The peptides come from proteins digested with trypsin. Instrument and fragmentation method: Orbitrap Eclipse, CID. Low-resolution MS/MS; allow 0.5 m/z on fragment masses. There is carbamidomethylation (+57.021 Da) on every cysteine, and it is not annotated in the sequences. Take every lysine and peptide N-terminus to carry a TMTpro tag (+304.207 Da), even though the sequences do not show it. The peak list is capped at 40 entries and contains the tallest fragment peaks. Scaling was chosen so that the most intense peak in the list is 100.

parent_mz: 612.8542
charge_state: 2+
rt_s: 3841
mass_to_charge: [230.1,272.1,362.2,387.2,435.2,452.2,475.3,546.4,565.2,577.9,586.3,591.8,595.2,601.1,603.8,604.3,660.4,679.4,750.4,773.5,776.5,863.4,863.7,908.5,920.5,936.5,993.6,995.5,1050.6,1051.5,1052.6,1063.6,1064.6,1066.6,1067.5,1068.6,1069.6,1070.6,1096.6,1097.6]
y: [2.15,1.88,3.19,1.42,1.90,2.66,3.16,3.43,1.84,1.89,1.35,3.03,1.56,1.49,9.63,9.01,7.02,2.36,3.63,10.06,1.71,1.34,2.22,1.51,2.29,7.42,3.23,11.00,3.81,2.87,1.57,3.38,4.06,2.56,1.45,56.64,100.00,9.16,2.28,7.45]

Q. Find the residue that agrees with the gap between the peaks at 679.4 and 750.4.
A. Subtraction gives 71.0, which matches the residue mass of alanine (A) (71.0).

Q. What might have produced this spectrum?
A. GLANLYGGR
Confidence: high, 99%
Other candidates: n/a

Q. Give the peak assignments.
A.
mz,ion
362.2,b1
452.2,y4
475.3,b2
546.4,b3
603.8,p-H2O^2
660.4,b4
679.4,y6
750.4,y7
773.5,b5
936.5,b6
993.6,b7
1050.6,b8
1051.5,b8+i

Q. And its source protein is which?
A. Alpha-1,2-mannosidase (KY5_6162c, A0A291QH95), residues 945 to 953.

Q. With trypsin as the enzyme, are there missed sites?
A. Zero.

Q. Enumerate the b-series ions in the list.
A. b1, b2, b3, b4, b5, b6, b7 and b8.